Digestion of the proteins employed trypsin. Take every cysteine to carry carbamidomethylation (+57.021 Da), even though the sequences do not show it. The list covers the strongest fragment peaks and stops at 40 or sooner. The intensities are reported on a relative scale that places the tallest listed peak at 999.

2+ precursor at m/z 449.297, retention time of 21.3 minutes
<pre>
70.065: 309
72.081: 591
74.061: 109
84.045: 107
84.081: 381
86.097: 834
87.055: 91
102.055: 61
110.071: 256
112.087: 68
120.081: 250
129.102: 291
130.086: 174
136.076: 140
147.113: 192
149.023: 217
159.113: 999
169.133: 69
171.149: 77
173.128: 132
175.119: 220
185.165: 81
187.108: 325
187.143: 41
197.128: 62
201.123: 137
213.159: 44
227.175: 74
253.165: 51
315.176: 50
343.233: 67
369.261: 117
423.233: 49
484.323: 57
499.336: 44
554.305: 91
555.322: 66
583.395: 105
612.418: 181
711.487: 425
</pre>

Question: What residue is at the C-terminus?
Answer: Residue: lysine (K).

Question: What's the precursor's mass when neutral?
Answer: Neutral mass: 896.579 Da; formula: (m/z − 1.00728) × 2.

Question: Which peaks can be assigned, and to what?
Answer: y1 +K = 147.113, y3 +PV = 343.233, y4 +R = 499.336, y5 +L = 612.418, y6 +V = 711.487, b2 +SV = 187.108, y1-18 = 129.102, y1-17 = 130.086, a2 = 159.113, internal PV-28 = 169.133, internal VL-28 = 185.165, internal PV = 197.128, internal VL = 213.159, internal VLR = 369.261, imm P = 70.065, imm V = 72.081, imm K-17 = 84.081, imm L/I = 86.097, imm R-17 = 112.087

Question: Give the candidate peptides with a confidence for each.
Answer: SVVLRPVK
ID confidence: firm
Not ruled out: none

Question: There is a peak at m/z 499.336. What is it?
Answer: The peak at m/z 499.336 comes from y4, that is, the last 4 residues (RPVK), charge 1+.

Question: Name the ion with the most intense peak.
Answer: m/z 159.113 is labelled a2, which refers to the first 2 residues (SV), charge 1+, minus CO.